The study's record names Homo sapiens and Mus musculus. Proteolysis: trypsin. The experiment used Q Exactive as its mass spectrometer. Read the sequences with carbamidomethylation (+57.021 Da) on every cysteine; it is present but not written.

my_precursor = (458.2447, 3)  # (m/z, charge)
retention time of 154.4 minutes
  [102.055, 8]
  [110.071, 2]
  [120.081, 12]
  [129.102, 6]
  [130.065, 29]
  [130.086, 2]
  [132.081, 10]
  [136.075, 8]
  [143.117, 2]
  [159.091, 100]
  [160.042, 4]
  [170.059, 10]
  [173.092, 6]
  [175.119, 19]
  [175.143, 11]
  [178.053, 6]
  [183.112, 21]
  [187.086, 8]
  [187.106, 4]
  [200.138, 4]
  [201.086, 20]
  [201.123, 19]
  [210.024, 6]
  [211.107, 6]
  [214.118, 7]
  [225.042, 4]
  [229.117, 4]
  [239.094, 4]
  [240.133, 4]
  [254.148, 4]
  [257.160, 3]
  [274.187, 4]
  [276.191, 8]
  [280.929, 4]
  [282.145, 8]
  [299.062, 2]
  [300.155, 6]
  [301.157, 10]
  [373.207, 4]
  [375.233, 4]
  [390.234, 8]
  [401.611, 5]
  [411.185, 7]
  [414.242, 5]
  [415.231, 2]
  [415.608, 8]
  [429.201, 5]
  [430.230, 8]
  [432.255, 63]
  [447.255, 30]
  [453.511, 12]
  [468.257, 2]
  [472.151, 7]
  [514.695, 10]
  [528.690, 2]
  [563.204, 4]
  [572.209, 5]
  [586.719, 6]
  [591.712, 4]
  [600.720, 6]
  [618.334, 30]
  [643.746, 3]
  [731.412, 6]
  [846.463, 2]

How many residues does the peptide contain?
Number of residues: 12.

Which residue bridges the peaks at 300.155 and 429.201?
The match is glutamate (E): gap 129.046, residue mass 129.043.

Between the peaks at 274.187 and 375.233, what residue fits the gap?
The residue matching the gap of 101.046 is threonine (T), residue mass 101.048.

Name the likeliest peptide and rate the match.
1. EVAEVNLWGTVR 99%

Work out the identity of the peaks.
| m/z | ion |
|---|---|
| 175.119 | y1 |
| 274.187 | y2 |
| 375.233 | y3 |
| 432.255 | y4 |
| 618.334 | y5 |
| 731.412 | y6 |
| 229.117 | b2 |
| 300.155 | b3 |
| 429.201 | b4 |
| 257.160 | y2-NH3 |
| 414.242 | y4-H2O |
| 415.231 | y4-NH3 |
| 301.157 | y5-NH3++ |
| 211.107 | b2-H2O |
| 282.145 | b3-H2O |
| 411.185 | b4-H2O |
| 102.055 | a1 |
| 201.123 | a2 |
| 173.092 | int. AE-CO |
| 201.086 | int. AE |
| 214.118 | int. VN |
| 159.091 | W immonium |

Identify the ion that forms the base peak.
The signal at m/z 159.091 is annotated W immonium: the immonium ion of tryptophan.

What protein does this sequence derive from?
D-beta-hydroxybutyrate dehydrogenase, mitochondrial (Bdh1, Q80XN0, Mus musculus), residues 163 to 174.

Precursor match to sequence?
The computed m/z is 458.2455; the error is therefore -1.7 ppm.

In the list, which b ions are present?
b2, b3 and b4.